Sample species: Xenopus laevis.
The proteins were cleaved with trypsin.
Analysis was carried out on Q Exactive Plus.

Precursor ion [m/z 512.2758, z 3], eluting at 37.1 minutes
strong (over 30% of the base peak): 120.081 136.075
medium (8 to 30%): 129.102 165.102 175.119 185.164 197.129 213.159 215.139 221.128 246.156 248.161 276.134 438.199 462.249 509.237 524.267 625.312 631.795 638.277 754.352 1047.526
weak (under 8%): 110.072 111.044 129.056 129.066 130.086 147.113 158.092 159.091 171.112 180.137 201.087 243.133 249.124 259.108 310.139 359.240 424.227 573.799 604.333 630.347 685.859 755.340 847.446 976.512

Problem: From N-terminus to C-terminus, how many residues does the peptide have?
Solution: 13 residues.

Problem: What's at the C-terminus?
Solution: K, lysine.

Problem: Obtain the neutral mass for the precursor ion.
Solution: 1533.806 Da = 3 × (m/z − 1.00728).

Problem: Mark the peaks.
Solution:
120.081: imm. F
129.102: y(1)-H2O+
130.086: y(1)-NH3+
147.113: y(1)+
248.161: y(2)+
259.108: b(2)-NH3+
276.134: b(2)+
424.227: y(7)++
524.267: y(9)++
573.799: y(10)++
604.333: y(5)+
630.347: y(11)++
685.859: b(12)-H2O++
847.446: y(7)+
976.512: y(8)+
1047.526: y(9)+

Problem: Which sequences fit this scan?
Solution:
1) FQLVAEDKEQVTK: 99%

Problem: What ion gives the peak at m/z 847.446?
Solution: That's y(7)+ at m/z 847.446, in other words the last 7 residues (DKEQVTK), charge 1+.